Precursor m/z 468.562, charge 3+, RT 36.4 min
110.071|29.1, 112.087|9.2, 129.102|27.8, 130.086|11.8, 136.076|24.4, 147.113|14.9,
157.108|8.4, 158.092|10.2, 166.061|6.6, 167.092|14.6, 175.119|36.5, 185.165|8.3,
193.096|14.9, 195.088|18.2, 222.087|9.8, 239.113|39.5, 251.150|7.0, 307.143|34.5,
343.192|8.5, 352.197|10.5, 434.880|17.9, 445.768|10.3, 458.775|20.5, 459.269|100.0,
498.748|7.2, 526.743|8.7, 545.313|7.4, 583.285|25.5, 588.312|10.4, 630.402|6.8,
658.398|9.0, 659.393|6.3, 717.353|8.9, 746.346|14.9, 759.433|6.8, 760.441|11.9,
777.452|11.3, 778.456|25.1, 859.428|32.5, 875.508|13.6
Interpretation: THLVDRPYDC(cam)K (0.90)
Modifications: carbamidomethylation on C10
Formula: C60H94N18O19S
Intensity explained: 36%
Backbone bonds with an ion: 5 of 10
Source protein: Zinc finger and SCAN domain-containing protein 21 (Zscan21, Q07231)
Protein's organism: Mus musculus
Identified fragments: 239.113: b2 | 307.143: y2 | 110.071: H immonium | 129.102: y1-H2O | 583.285: y9 2+ | 136.076: Y immonium | 434.880: y10 3+ | 147.113: y1 | 130.086: y1-NH3 | 352.197: b3 | 112.087: R-NH3 immonium | 526.743: y8 2+

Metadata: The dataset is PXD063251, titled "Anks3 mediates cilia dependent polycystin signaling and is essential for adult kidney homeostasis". Taxon: Mus musculus. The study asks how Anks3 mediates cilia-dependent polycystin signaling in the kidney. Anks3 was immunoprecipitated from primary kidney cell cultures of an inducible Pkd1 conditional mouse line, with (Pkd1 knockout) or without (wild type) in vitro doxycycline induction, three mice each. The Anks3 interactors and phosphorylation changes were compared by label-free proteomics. Conditions of this sample: strain: Pkd1 flox/flox; Pax8rtTA; TetOCre; material: primary kidney cell culture; extract: anti-Anks3 immunoprecipitate, 75 kDa gel band. Protein cleavage by trypsin. Instrument for these spectra: Q Exactive Plus.